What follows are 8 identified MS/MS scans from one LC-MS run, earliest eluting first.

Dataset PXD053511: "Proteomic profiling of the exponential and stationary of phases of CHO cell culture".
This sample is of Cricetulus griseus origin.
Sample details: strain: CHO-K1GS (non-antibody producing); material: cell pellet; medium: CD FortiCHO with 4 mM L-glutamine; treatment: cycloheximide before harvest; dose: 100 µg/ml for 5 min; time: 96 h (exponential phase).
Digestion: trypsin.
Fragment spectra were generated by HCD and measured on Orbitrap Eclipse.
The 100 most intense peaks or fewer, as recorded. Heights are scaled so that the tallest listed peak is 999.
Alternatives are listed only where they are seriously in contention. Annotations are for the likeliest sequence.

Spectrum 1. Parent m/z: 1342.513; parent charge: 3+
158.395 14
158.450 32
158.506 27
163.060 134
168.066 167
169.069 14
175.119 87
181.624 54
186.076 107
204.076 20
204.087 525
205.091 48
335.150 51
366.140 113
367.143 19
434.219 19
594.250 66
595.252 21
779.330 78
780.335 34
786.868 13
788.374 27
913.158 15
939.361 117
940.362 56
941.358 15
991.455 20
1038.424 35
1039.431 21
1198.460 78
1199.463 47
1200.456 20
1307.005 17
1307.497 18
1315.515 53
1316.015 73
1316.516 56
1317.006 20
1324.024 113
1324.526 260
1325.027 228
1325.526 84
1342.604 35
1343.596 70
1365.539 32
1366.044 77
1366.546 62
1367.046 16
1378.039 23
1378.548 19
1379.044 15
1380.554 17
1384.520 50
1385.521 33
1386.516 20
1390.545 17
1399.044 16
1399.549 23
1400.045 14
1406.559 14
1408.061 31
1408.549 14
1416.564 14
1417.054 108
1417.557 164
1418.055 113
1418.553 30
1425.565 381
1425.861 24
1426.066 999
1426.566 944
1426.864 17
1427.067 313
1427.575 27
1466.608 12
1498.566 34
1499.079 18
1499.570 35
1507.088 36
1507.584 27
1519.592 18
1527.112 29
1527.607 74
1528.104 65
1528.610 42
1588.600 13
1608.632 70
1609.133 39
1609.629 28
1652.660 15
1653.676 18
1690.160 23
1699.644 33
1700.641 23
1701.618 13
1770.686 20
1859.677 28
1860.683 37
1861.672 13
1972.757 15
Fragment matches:
1426.066 → Y1^2 13C
1426.566 → Y1^2 13C2
204.087 → oxonium HexNAc
1425.565 → Y1^2
1427.067 → Y1^2 13C3
1324.526 → Y0^2 13C
1325.027 → Y0^2 13C2
168.066 → oxonium HexNAc-2H2O
939.361 → y7
1324.024 → Y0^2
366.140 → oxonium HexHexNAc
186.076 → oxonium HexNAc-H2O
175.119 → y1
1325.526 → Y0^2 13C3
779.330 → y6
1198.460 → y9
1527.607 → Y2^2 13C
594.250 → y4
1528.104 → Y2^2 13C2
940.362 → y7 13C
335.150 → y2
1384.520 → y11
205.091 → oxonium HexNAc 13C
1199.463 → y9 13C
1528.610 → Y2^2 13C3
1860.683 → y15 13C
1499.570 → y12 13C
1038.424 → y8
1498.566 → y12
780.335 → y6 13C
1699.644 → y14
1385.521 → y11 13C
1527.112 → Y2^2
1859.677 → y15
788.374 → b7
1700.641 → y14 13C
1039.431 → y8 13C
595.252 → y4 13C
1200.456 → y9 13C2
1386.516 → y11 13C2
367.143 → oxonium HexHexNAc 13C
434.219 → y3
1972.757 → y16
941.358 → y7 13C2
169.069 → oxonium HexNAc-2H2O 13C
1861.672 → y15 13C2
Top candidate: KEN(+1378.48)SSEIC(+57.02)SNNGEC(+57.02)VC(+57.02)GQC(+57.02)VC(+57.02)R (90%)
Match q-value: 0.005

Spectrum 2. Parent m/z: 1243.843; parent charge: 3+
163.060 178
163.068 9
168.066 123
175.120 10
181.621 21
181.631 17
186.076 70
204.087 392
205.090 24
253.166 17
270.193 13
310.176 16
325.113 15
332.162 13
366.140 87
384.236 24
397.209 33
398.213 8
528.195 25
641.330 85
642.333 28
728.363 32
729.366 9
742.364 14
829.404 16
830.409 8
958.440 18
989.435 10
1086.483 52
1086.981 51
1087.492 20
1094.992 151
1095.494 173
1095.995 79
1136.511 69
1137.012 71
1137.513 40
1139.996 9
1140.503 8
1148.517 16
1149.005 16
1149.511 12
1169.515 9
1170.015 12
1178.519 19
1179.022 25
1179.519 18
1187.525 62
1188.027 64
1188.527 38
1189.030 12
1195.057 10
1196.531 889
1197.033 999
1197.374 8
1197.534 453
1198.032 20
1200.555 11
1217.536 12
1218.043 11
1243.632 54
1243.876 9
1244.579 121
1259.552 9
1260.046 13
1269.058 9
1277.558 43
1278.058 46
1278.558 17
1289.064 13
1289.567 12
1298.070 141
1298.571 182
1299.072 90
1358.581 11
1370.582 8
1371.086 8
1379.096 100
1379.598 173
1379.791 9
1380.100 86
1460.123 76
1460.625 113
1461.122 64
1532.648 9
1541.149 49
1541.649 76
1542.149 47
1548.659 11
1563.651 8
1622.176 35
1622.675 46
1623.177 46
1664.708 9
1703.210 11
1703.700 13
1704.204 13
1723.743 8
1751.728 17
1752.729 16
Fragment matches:
1197.033 → Y1^2 13C
1196.531 → Y1^2
1197.534 → Y1^2 13C2
204.087 → oxonium HexNAc
1298.571 → Y2^2 13C
1379.598 → Y3^2 13C
1095.494 → Y0^2 13C
1094.992 → Y0^2
1298.070 → Y2^2
168.066 → oxonium HexNAc-2H2O
1460.625 → Y4^2 13C
1379.096 → Y3^2
1299.072 → Y2^2 13C2
366.140 → oxonium HexHexNAc
1380.100 → Y3^2 13C2
641.330 → b5
1095.995 → Y0^2 13C2
1541.649 → Y5^2 13C
1460.123 → Y4^2
186.076 → oxonium HexNAc-H2O
1461.122 → Y4^2 13C2
1541.149 → Y5^2
1542.149 → Y5^2 13C2
397.209 → y3
728.363 → y6
642.333 → b5 13C
528.195 → oxonium Hex2HexNAc
384.236 → b3
205.090 → oxonium HexNAc 13C
1198.032 → Y1^2 13C3
958.440 → b8
253.166 → b2-17
829.404 → b7
310.176 → y2
742.364 → b6
270.193 → b2
332.162 → SPF internal
1548.659 → b13
1200.555 → b10
989.435 → y8
729.366 → y6 13C
830.409 → b7 13C
398.213 → y3 13C
Top candidate: LRNPC(+57.02)TSEQN(+1540.53)C(+57.02)TSPFSYK (90%)
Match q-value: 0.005

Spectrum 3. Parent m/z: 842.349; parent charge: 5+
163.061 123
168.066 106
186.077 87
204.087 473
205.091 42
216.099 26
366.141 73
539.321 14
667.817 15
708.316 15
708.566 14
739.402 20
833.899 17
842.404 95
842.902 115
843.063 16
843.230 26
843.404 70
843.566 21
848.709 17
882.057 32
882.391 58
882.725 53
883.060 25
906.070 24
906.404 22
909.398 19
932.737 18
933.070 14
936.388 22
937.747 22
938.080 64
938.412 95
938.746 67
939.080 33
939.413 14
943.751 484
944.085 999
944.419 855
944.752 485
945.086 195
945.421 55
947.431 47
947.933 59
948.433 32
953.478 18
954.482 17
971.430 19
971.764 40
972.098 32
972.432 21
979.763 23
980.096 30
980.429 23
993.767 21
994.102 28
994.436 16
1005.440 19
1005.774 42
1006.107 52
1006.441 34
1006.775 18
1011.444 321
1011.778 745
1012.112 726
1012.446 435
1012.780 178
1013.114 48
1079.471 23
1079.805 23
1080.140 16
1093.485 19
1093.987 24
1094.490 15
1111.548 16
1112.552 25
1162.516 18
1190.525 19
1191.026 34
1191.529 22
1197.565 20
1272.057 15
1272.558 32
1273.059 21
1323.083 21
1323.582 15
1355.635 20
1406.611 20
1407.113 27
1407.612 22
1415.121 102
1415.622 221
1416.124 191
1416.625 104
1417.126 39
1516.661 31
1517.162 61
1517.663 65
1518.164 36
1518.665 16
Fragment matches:
944.085 → Y0^3 13C
944.419 → Y0^3 13C2
1011.778 → Y1^3 13C
1012.112 → Y1^3 13C2
944.752 → Y0^3 13C3
943.751 → Y0^3
204.087 → oxonium HexNAc
1012.446 → Y1^3 13C3
1011.444 → Y1^3
1415.622 → Y0^2 13C
1416.124 → Y0^2 13C2
168.066 → oxonium HexNAc-2H2O
1416.625 → Y0^2 13C3
1415.121 → Y0^2
186.077 → oxonium HexNAc-H2O
366.141 → oxonium HexHexNAc
1517.663 → Y1^2 13C2
1517.162 → Y1^2 13C
947.933 → y16^2 13C
882.391 → y22^3 13C
882.725 → y22^3 13C2
947.431 → y16^2
205.091 → oxonium HexNAc 13C
1518.164 → Y1^2 13C3
1191.026 → y20^2 13C
882.057 → y22^3
948.433 → y16^2 13C2
1272.558 → y21^2 13C
1516.661 → Y1^2
883.060 → y22^3 13C3
1093.987 → y18^2 13C
936.388 → b8
1191.529 → y20^2 13C2
1273.059 → y21^2 13C2
739.402 → y6
1197.565 → y10
1093.485 → y18^2
1190.525 → y20^2
1094.490 → y18^2 13C2
1272.057 → y21^2
667.817 → y11^2
539.321 → y4
Top candidate: N(+1378.48)ATYGHYEPGEEFHDVEDAETYKK (90%)
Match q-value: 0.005

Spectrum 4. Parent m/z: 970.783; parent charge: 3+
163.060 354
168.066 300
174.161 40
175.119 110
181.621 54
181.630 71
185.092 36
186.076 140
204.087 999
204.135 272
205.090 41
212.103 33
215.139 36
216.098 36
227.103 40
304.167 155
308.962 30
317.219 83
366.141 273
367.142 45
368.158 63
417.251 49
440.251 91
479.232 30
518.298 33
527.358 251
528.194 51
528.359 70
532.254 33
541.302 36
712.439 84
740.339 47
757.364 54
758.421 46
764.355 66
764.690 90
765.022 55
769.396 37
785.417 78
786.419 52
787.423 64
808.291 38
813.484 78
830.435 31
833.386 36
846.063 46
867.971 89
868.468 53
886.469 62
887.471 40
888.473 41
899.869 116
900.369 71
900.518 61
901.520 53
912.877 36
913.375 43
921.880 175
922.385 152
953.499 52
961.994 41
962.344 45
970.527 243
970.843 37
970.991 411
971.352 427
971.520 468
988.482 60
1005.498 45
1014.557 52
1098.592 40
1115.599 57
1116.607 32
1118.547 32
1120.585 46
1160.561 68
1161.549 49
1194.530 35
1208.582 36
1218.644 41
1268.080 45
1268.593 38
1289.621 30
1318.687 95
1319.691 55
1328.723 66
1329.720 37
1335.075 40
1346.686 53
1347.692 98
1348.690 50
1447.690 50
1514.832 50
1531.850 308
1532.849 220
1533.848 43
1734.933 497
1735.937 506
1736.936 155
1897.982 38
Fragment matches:
204.087 → oxonium HexNAc
1735.937 → Y1 13C
1734.933 → Y1
1531.850 → Y0
168.066 → oxonium HexNAc-2H2O
366.141 → oxonium HexHexNAc
204.135 → y2
527.358 → y5
1532.849 → Y0 13C
1736.936 → Y1 13C2
304.167 → b3
186.076 → oxonium HexNAc-H2O
867.971 → Y1^2
712.439 → y7
317.219 → y3
813.484 → y8
528.359 → y5 13C
1328.723 → b13
900.518 → y9
988.482 → b10-17
1115.599 → y11
901.520 → y9 13C
868.468 → Y1^2 13C
1014.557 → y10
528.194 → oxonium Hex2HexNAc
417.251 → b4
1005.498 → b10
367.142 → oxonium HexHexNAc 13C
1533.848 → Y0 13C2
205.090 → oxonium HexNAc 13C
1098.592 → y11-17
1329.720 → b13 13C
215.139 → IT internal
216.098 → TN internal
518.298 → b5
1116.607 → y11 13C
Top candidate: GVFITN(+1378.48)STGQPLIGK (90%)
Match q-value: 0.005

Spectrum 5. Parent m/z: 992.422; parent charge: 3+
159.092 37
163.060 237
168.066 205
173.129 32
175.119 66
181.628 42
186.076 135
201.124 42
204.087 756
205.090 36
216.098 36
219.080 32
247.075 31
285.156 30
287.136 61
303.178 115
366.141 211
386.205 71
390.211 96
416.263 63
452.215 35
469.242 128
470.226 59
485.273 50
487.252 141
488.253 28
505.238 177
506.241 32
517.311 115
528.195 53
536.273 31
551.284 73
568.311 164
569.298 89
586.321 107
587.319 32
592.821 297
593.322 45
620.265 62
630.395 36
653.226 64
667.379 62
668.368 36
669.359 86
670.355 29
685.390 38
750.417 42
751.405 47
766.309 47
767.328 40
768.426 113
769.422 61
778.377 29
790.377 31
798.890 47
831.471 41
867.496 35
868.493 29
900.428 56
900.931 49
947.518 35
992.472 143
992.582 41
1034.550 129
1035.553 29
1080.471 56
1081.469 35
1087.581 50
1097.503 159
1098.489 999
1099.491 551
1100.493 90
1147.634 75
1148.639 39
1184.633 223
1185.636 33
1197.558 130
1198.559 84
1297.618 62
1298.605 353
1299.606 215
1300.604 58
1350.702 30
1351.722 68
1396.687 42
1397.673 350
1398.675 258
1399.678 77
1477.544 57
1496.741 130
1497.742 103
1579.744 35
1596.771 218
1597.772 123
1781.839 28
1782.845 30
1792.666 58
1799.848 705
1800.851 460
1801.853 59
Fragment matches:
204.087 → oxonium HexNAc
1799.848 → Y1
1800.851 → Y1 13C
1596.771 → Y0
366.141 → oxonium HexHexNAc
168.066 → oxonium HexNAc-2H2O
186.076 → oxonium HexNAc-H2O
1597.772 → Y0 13C
517.311 → y4
303.178 → y2
175.119 → y1
653.226 → b6
416.263 → y3
1801.853 → Y1 13C2
900.428 → Y1^2
1080.471 → b10
528.195 → oxonium Hex2HexNAc
900.931 → Y1^2 13C
798.890 → Y0^2
766.309 → b7
831.471 → y7
630.395 → y5
205.090 → oxonium HexNAc 13C
1081.469 → b10 13C
219.080 → a2
247.075 → b2
1350.702 → y12
Top candidate: DMSDGFISN(+1378.48)LTIQR (90%)
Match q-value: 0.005

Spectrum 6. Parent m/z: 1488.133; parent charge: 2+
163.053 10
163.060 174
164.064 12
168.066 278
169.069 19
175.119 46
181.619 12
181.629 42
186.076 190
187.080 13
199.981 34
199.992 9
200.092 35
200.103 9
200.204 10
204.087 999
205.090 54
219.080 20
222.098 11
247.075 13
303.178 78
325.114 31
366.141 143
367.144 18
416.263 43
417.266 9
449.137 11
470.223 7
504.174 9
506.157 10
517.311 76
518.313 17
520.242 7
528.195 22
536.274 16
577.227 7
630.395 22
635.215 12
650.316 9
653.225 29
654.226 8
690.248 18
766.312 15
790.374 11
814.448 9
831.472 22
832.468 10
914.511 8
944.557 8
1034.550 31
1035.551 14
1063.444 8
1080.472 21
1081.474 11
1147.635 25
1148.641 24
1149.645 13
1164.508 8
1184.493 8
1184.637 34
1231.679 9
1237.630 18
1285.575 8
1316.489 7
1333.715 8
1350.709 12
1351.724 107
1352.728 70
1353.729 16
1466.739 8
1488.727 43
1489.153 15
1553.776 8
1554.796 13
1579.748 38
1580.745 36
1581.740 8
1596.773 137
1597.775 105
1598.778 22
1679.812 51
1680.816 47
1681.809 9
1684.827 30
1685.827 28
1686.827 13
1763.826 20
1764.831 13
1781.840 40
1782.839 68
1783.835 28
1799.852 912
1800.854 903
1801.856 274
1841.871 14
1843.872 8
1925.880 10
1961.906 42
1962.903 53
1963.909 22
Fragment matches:
204.087 → oxonium HexNAc
1799.852 → Y1
1800.854 → Y1 13C
168.066 → oxonium HexNAc-2H2O
1801.856 → Y1 13C2
186.076 → oxonium HexNAc-H2O
366.141 → oxonium HexHexNAc
1596.773 → Y0
1597.775 → Y0 13C
303.178 → y2
517.311 → y4
205.090 → oxonium HexNAc 13C
175.119 → y1
416.263 → y3
653.225 → b6
630.395 → y5
528.195 → oxonium Hex2HexNAc
831.472 → y7
1598.778 → Y0 13C2
1080.472 → b10
219.080 → a2
169.069 → oxonium HexNAc-2H2O 13C
367.144 → oxonium HexHexNAc 13C
518.313 → y4 13C
766.312 → b7
247.075 → b2
187.080 → oxonium HexNAc-H2O 13C
1350.709 → y12
635.215 → b6-18
1081.474 → b10 13C
449.137 → b4
832.468 → y7 13C
417.266 → y3 13C
654.226 → b6 13C
Top candidate: DMSDGFISN(+1378.48)LTIQR (90%)
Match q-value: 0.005

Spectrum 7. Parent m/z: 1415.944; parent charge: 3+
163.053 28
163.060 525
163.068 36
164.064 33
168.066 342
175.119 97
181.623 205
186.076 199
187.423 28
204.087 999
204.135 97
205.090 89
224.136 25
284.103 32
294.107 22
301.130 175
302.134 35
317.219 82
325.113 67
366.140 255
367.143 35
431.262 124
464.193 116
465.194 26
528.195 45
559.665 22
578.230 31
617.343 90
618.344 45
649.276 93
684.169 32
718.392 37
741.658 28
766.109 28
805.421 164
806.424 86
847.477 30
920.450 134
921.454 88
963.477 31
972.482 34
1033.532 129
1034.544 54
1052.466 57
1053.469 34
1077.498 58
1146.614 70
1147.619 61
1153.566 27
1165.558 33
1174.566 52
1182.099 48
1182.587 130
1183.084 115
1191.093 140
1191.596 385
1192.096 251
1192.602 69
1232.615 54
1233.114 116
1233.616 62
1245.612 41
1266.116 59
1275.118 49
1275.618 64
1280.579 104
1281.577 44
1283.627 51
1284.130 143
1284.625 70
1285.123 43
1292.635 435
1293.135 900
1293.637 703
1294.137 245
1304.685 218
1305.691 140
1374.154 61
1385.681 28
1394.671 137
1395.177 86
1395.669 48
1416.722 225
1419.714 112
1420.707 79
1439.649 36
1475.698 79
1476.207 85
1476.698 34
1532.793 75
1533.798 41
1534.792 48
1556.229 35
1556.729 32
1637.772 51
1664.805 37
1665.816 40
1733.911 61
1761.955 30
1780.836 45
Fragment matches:
204.087 → oxonium HexNAc
1293.135 → Y1^2 13C
1293.637 → Y1^2 13C2
1292.635 → Y1^2
1191.596 → Y0^2 13C
168.066 → oxonium HexNAc-2H2O
366.140 → oxonium HexHexNAc
1192.096 → Y0^2 13C2
1294.137 → Y1^2 13C3
1304.685 → y12
186.076 → oxonium HexNAc-H2O
301.130 → b2
805.421 → y7
1191.093 → Y0^2
1305.691 → y12 13C
920.450 → y8
1033.532 → y9
431.262 → y4
464.193 → b3
1419.714 → y13
204.135 → y2
649.276 → b5
617.343 → y5
205.090 → oxonium HexNAc 13C
921.454 → y8 13C
806.424 → y7 13C
317.219 → y3
1420.707 → y13 13C
1532.793 → y14
1146.614 → y10
1192.602 → Y0^2 13C3
1147.619 → y10 13C
1077.498 → b9
1034.544 → y9 13C
1534.792 → y14 13C2
528.195 → oxonium Hex2HexNAc
618.344 → y5 13C
1533.798 → y14 13C
718.392 → y6
1556.229 → Y4^2
302.134 → b2 13C
367.143 → oxonium HexHexNAc 13C
1556.729 → Y4^2 13C
465.194 → b3 13C
Top candidate: YHYN(+1864.63)ASLLDGTLLDSTWNLGK (90%)
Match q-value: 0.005

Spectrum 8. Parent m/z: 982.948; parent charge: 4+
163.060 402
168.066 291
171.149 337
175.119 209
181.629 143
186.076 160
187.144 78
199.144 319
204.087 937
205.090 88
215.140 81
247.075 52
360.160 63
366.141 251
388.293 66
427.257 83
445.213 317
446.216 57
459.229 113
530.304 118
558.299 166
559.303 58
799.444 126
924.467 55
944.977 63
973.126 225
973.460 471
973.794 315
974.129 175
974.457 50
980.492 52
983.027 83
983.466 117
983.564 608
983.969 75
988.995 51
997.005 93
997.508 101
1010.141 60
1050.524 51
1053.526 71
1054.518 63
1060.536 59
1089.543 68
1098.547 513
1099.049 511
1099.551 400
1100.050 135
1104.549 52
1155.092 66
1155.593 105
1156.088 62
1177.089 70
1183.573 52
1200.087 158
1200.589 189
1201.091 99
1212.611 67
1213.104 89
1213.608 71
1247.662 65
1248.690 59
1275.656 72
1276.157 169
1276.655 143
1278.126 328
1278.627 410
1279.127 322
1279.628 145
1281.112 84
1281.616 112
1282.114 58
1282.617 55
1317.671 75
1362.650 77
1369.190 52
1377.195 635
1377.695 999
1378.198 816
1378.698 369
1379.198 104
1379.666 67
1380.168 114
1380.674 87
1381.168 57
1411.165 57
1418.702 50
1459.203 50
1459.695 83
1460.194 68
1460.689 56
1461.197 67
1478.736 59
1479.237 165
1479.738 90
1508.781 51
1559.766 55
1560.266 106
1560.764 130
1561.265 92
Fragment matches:
1377.695 → Y1^2 13C
204.087 → oxonium HexNAc
1378.198 → Y1^2 13C2
1377.195 → Y1^2
1378.698 → Y1^2 13C3
171.149 → a2
199.144 → b2
445.213 → b4
168.066 → oxonium HexNAc-2H2O
366.141 → oxonium HexHexNAc
1276.157 → Y0^2 13C
558.299 → b5
1479.237 → Y2^2 13C
186.076 → oxonium HexNAc-H2O
1276.655 → Y0^2 13C2
1560.764 → Y3^2 13C2
530.304 → a5
459.229 → VMDI internal
1560.266 → Y3^2 13C
997.508 → y17^2 13C
997.005 → y17^2
1561.265 → Y3^2 13C3
1479.738 → Y2^2 13C2
205.090 → oxonium HexNAc 13C
1275.656 → Y0^2
388.293 → y3
360.160 → MDI internal
1478.736 → Y2^2
1060.536 → b9
559.303 → b5 13C
446.216 → b4 13C
1559.766 → Y3^2
247.075 → MD internal
Top candidate: VVMDIPYELWN(+1378.48)ETSAEVADLKK (90%)
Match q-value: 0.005